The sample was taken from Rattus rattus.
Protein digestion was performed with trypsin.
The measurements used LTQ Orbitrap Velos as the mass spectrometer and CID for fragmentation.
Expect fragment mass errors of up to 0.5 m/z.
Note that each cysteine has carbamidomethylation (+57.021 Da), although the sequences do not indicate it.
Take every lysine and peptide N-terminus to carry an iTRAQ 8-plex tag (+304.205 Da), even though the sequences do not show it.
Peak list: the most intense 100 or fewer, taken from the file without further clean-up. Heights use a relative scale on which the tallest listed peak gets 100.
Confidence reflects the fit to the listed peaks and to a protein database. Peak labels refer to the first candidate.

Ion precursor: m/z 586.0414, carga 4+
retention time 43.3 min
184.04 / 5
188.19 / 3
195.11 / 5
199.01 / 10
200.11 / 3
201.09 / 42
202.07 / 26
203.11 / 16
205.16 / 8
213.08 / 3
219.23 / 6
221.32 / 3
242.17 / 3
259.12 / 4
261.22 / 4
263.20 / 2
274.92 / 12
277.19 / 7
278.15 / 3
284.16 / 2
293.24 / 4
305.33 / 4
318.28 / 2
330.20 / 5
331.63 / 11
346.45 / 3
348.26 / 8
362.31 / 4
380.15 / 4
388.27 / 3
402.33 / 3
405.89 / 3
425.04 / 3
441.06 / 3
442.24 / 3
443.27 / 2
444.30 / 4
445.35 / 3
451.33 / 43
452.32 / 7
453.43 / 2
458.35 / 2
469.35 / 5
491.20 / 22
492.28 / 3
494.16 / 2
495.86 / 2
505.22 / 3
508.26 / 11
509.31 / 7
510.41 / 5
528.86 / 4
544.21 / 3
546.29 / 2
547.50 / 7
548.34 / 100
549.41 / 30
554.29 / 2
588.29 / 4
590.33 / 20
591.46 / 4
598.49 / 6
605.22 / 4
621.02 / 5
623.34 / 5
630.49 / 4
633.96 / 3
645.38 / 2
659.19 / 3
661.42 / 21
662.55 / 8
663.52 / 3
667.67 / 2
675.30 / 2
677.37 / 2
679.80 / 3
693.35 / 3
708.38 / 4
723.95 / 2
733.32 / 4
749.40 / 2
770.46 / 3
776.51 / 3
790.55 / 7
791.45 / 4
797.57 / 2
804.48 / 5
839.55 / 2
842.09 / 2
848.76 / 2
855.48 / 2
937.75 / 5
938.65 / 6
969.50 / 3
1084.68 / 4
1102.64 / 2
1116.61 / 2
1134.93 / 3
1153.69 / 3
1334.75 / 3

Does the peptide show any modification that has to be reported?
Yes. The peptide carries the following: oxidation on M6.

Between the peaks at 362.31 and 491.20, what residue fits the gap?
The spacing of 128.89 matches glutamate (E), whose residue mass is 129.04.

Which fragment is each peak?
451.33 [y1 +K], 548.34 [y2 +P], 274.92 [y2++], 749.40 [y4 +SN], 776.51 [y10++], 362.31 [b1 +G], 491.20 [b2 +E], 590.33 [b3 +V], 661.42 [b4 +A], 645.38 [y3-NH3], 331.63 [y3++ or b4++], 452.32 [y1 M+1], 492.28 [b2 M+1], 549.41 [y2 M+1], 591.46 [b3 M+1]

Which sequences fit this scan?
1) GEVAEM(ox)FSYEESNPK, firm, 99%

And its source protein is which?
Histocompatibility 13 (Predicted), isoform CRA_d (Hm13, A6KHP9, Rattus norvegicus), residues 338 to 352.

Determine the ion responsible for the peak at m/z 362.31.
The peak at m/z 362.31 comes from b1, that is, the first residue (G), charge 1+.

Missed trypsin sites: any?
The peptide contains none.